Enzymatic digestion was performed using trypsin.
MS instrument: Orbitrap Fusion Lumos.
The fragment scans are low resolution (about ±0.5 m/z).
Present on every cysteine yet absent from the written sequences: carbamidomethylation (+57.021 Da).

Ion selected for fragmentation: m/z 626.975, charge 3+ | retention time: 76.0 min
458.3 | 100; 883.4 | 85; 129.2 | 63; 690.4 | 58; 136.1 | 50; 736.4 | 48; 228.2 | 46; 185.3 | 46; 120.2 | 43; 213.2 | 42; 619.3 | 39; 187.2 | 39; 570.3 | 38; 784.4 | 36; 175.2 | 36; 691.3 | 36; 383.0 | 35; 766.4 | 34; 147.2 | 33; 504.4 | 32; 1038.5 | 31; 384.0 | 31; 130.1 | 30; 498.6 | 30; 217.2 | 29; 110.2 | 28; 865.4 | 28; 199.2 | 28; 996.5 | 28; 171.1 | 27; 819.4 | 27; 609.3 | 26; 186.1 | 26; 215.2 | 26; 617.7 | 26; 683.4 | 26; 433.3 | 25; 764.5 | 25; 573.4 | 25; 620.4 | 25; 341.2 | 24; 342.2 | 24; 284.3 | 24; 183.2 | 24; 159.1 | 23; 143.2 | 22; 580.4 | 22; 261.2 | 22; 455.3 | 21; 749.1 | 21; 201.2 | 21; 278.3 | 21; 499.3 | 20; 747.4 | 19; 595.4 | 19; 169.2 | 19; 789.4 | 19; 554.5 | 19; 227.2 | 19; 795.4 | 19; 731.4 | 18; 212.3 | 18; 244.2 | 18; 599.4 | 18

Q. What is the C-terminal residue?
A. The residue is lysine (K).

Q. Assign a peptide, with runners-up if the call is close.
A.
1. DPGDNALTVIM[Oxidation]YDPTIK (99%)

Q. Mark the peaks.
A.
  147.2 y1
  458.3 y4
  573.4 y5
  736.4 y6
  213.2 b2
  570.3 b6
  683.4 b7
  784.4 b8
  129.2 y1-H2O
  865.4 y7-H2O or b9-H2O
  883.4 y7 or b9
  996.5 y8 or b10
  136.1 imm(Y)

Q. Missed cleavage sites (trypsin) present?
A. No site was missed.

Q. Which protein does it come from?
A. Uncharacterized protein (SPN3US_0182, G5DES5), residues 110 to 126.

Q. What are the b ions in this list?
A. b2, b6, b7 and b8.